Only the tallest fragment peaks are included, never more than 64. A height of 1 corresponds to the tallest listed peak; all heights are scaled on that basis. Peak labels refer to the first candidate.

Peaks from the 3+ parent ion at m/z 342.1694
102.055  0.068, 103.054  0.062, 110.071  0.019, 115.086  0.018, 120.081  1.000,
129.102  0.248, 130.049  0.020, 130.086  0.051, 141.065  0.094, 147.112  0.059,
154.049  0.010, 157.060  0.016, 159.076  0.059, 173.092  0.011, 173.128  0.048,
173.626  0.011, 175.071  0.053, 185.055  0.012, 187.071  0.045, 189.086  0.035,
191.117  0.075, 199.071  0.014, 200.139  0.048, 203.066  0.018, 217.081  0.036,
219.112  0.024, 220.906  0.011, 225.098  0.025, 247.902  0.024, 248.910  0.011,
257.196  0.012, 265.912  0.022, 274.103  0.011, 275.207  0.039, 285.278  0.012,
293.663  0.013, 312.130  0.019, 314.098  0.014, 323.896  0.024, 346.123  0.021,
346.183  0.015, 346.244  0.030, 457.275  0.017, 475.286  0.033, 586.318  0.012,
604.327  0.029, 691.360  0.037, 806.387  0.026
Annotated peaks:
* 102.055 = immonium E
* 120.081 = immonium F
* 129.102 = y1-H2O
* 130.086 = y1-NH3
* 147.112 = y1
* 159.076 = internal AD-CO
* 173.626 = y3++
* 175.071 = internal DS-CO
* 185.055 = internal DS-H2O
* 187.071 = internal AD
* 189.086 = internal SE-CO
* 191.117 = a2
* 199.071 = internal SE-H2O
* 200.139 = internal AK
* 203.066 = internal DS
* 217.081 = internal SE
* 219.112 = b2
* 257.196 = y2-H2O
* 274.103 = internal ADS
* 275.207 = y2
* 293.663 = y5-H2O++
* 346.123 = internal SEE
* 346.183 = y6++
* 346.244 = y3
* 457.275 = y4-H2O
* 475.286 = y4
* 586.318 = y5-H2O
* 604.327 = y5
* 691.360 = y6
* 806.387 = y7
Proposed peptide: FADSEEAKK
Probability correct: 99%
Other contenders: none found
Mods: none | Chemical formula: C44H69N11O17 | Theoretical neutral mass: 1023.4873 Da | Mass error: -0.9 ppm | Intensity explained: 82% | Bond coverage: 7 of 8 | Precursor neutral mass: 1023.486 Da | Order not shown by the fragments: F1-A2

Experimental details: The sample comes from Rattus norvegicus. Recorded for this sample: method: nanoLC-MS/MS, data-dependent acquisition, label-free. Peptides were produced with trypsin as the protease.